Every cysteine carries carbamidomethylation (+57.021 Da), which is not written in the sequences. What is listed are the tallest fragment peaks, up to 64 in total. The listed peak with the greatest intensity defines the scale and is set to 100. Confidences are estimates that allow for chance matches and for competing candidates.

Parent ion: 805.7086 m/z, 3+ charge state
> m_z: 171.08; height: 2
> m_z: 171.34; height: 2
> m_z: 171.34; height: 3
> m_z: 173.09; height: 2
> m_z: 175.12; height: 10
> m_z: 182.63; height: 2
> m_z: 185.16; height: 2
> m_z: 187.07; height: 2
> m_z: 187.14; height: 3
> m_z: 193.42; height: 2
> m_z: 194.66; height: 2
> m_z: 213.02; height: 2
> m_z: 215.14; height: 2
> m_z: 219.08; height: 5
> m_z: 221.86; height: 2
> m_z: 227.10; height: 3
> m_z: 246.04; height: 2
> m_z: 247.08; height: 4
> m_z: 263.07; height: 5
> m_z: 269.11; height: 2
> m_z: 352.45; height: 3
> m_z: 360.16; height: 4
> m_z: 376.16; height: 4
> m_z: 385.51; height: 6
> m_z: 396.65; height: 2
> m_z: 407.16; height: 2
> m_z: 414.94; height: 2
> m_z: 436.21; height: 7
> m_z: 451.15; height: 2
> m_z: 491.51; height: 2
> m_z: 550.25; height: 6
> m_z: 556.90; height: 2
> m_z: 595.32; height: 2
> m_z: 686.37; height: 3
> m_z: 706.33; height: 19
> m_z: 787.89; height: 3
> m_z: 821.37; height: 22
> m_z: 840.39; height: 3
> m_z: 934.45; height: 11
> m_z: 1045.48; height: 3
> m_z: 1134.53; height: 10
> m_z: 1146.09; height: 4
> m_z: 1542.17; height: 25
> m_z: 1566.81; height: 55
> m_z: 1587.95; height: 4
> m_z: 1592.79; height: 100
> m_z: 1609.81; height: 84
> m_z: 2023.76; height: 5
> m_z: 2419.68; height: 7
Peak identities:
| m/z | ion |
|---|---|
| 436.21 | y4 |
| 550.25 | y5 |
| 706.33 | y7 |
| 821.37 | y8 |
| 934.45 | y9 |
| 1134.53 | y11 |
| 263.07 | b2 |
| 376.16 | b3 |
| 1045.48 | y10-18 |
Top hit: DM[Oxidation]LIAMLYQDAAELDGVNSSDK [80%]; else DMLIAM[Oxidation]LYQDAAELDGVNSSDK [10%]
Localization is not certain.
Measured neutral mass: 2414.104 Da

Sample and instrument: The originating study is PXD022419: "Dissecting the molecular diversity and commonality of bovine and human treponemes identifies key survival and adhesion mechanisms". Recorded for this sample: organism: Treponema phagedenis; material: cell pellet. Digestion enzyme: trypsin. Mass spectrometer used: Q Exactive.